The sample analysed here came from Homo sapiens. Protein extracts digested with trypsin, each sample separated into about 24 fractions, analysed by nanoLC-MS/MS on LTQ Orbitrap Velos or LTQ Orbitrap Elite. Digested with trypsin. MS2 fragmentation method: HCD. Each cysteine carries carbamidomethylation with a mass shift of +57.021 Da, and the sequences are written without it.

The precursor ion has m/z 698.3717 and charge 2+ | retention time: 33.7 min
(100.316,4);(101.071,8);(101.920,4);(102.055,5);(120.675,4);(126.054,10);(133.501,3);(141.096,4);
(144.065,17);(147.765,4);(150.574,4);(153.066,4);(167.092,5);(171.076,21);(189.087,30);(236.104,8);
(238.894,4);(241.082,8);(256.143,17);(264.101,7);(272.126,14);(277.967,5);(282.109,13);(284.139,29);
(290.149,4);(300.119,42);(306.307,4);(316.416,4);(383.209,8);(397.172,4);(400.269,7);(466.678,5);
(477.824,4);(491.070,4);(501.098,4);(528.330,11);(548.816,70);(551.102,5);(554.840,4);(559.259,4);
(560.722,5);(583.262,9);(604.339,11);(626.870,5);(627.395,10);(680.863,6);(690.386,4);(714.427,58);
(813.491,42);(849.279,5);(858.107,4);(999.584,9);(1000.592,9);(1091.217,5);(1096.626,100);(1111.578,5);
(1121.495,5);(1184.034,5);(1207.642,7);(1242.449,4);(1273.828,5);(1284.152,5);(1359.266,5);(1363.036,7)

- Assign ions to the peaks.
  400.27 (y3); 528.33 (y4); 627.40 (y5); 714.43 (y6); 813.49 (y7); 999.58 (y8); 1096.63 (y9); 548.82 (y9^2); 300.12 (b2); 397.17 (b3); 583.26 (b4); 1207.64 (y10-17); 604.34 (y10-17^2); 282.11 (b2-18); 144.07 (a1); 272.13 (a2); 256.14 (internal PW-28); 284.14 (internal PW); 383.21 (internal PWV); 101.07 (Q immonium); 102.06 (E immonium); 1000.59 (y8 M+1)

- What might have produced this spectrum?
  * [+42.0106]-EQPWVSVQPRK: 99%

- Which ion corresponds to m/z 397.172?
  That's b3 at m/z 397.172, in other words the first 3 residues (EQP), charge 1+.